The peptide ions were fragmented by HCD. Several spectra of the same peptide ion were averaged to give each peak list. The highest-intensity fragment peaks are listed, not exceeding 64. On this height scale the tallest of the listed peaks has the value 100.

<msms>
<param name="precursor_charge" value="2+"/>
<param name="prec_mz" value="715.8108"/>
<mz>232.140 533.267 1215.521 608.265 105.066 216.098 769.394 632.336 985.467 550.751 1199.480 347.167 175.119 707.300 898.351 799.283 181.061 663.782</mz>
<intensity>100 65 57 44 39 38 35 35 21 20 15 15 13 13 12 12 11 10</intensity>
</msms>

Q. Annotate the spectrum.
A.
m/z 175.119: y1
m/z 216.098: b2
m/z 232.140: y2
m/z 347.167: y3
m/z 533.267: y5
m/z 550.751: y10++
m/z 608.265: y11++
m/z 632.336: y6
m/z 663.782: y12-NH3++
m/z 707.300: precursor-NH3++
m/z 769.394: y7
m/z 799.283: b7
m/z 898.351: b8
m/z 985.467: y9
m/z 1199.480: b11
m/z 1215.521: y11

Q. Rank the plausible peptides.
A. SQN[Deamidated]DSEHVSVDGR, very strong, 99%

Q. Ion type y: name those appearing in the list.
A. y1, y2, y3, y5, y6, y7, y9, y10 and y11.